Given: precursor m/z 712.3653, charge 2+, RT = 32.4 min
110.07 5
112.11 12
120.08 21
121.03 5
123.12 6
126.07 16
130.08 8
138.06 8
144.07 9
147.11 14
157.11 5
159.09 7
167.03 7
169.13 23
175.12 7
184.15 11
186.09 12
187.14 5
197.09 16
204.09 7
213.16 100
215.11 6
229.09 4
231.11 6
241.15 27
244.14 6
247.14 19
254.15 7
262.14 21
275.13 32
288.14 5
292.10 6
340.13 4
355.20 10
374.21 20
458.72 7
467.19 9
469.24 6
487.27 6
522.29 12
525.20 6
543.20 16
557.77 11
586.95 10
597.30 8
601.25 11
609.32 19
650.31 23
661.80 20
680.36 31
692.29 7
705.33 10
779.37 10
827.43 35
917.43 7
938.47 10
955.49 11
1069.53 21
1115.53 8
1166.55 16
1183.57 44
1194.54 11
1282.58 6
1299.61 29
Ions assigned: {"y1 +K": 147.11, "y2 +D": 262.14, "y4 +FI": 522.29, "y5 +S": 609.32, "y6 +A": 680.36, "y7 +F": 827.43, "y8 +Q": 955.49, "y9 +N": 1069.53, "y10 +N": 1183.57, "b2 +(+26)-TL": 241.15, "b3 +N": 355.20, "b4 +N": 469.24, "b5 +Q": 597.30, "y8-NH3": 938.47, "y10-NH3": 1166.55, "a2": 213.16, "internal NN": 229.09, "F immonium": 120.08}
Leading candidate: (+26)-TLNNQFASFIDK (likely)

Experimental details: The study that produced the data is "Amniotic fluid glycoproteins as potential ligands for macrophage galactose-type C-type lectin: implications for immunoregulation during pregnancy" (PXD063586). The sample derives from Homo sapiens. Experimental condition: material: amniotic fluid. Enzymatic digestion was performed using trypsin. These spectra were measured on Orbitrap Exploris 480.